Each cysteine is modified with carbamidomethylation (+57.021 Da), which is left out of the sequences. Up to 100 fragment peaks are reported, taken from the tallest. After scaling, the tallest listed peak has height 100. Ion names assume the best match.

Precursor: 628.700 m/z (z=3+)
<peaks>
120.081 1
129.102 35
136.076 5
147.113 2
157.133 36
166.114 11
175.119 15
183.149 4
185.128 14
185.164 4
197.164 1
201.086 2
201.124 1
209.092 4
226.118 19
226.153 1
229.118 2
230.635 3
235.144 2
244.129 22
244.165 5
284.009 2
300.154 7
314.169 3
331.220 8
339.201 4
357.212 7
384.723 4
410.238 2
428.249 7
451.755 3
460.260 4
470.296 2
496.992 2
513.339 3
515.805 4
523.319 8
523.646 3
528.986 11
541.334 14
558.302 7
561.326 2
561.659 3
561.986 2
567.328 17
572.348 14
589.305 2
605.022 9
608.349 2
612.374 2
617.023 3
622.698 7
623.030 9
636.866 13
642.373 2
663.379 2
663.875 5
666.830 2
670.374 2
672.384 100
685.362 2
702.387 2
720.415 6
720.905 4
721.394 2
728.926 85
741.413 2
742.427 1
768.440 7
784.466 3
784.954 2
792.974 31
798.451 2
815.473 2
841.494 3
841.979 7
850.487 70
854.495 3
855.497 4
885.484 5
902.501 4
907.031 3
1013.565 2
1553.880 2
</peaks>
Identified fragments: 175.119 = y(1); 331.220 = y(2); 166.114 = y(2)++; 460.260 = y(3); 230.635 = y(3)++; 589.305 = y(4); 702.387 = y(5); 815.473 = y(6); 902.501 = y(7); 451.755 = y(7)++; 515.805 = y(8)++; 572.348 = y(9)++; 636.866 = y(10)++; 672.384 = y(11)++; 728.926 = y(12)++; 792.974 = y(13)++; 528.986 = y(13)+++; 850.487 = y(14)++; 567.328 = y(14)+++; 907.031 = y(15)++; 605.022 = y(15)+++; 185.128 = b(2); 300.154 = b(3); 428.249 = b(4); 541.334 = b(5); 612.374 = b(6); 741.413 = b(7); 854.495 = b(8); 1553.880 = b(14); 855.497 = b(15)++; 685.362 = y(5)-NH3; 798.451 = y(6)-NH3; 885.484 = y(7)-NH3; 1013.565 = y(8)-NH3; 663.379 = y(11)-H2O++; 663.875 = y(11)-NH3++; 720.415 = y(12)-NH3++; 784.466 = y(13)-NH3++; 841.979 = y(14)-NH3++; 410.238 = b(4)-H2O; 523.319 = b(5)-H2O; 768.440 = b(14)-H2O++; 157.133 = a(2); 513.339 = a(5); 622.698 = precursor-H2O+++; 623.030 = precursor-NH3+++; 201.086 = int AE; 201.124 = int SL; 229.118 = int LD; 244.129 = int DK; 314.169 = int IAE; 357.212 = int LDK; 470.296 = int LDKI
Match: ALDKIAEIKSLLEERR
Posterior probability: 99%
Modified residues: none; Cleavages seen: 15 of 15; Observed mass: 1883.078 Da

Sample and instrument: The sample is from Homo sapiens. The protease here was trypsin. Fragment ions were generated by HCD.